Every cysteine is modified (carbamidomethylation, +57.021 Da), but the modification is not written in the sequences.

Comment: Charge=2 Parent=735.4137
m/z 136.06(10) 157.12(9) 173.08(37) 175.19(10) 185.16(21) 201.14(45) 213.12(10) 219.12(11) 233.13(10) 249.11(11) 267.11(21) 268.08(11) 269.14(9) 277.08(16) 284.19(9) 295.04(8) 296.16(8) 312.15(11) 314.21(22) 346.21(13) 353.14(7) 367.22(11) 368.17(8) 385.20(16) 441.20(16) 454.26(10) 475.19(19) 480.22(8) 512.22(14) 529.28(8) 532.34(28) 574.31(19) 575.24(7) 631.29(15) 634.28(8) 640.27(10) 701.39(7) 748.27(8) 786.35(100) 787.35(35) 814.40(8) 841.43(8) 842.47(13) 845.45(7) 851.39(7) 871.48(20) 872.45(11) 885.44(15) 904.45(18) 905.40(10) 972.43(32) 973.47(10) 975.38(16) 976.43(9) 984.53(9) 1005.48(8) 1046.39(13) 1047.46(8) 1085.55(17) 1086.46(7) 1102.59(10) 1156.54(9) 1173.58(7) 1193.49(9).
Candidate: TVLALSVPDVEAQK
Conf.: 99%
Mods: none
Chemical formula: C65H112N16O22
Error: -0.6 ppm
Share of listed intensity explained: 46%
Source protein: Proline--tRNA ligase (proS, Q116D3)
Protein positions: 327-340
Species: Trichodesmium erythraeum
Neutral mass: 1468.813 Da
Residues whose order the peaks leave open: T1-V2, P8-D9, A12-K14
Annotated peaks:
| m/z | ion |
|---|---|
| 786.35 | y7 |
| 201.14 | b2 |
| 173.08 | a2 |
| 787.35 | y7 iso1 |
| 972.43 | y9 |
| 314.21 | b3 |
| 475.19 | y4 |
| 574.31 | y5 |
| 1085.55 | y10 |
| 385.20 | b4 |
| 885.44 | y8 |
| 346.21 | y3 |
| 367.22 | b4-H2O |
| 973.47 | y9 iso1 |
| 1156.54 | y11 |
| 296.16 | b3-H2O |
| 480.22 | b5-H2O |
| 1086.46 | y10 iso1 |
| 575.24 | y5 iso1 |

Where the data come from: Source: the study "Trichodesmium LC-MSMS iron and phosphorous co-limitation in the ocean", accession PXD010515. The origin of the sample is Trichodesmium erythraeum IMS101. Conditions of this sample: strain: IMS101. Enzyme: trypsin. Data were collected on Orbitrap Fusion. Fragment m/z values are accurate only to about 0.5.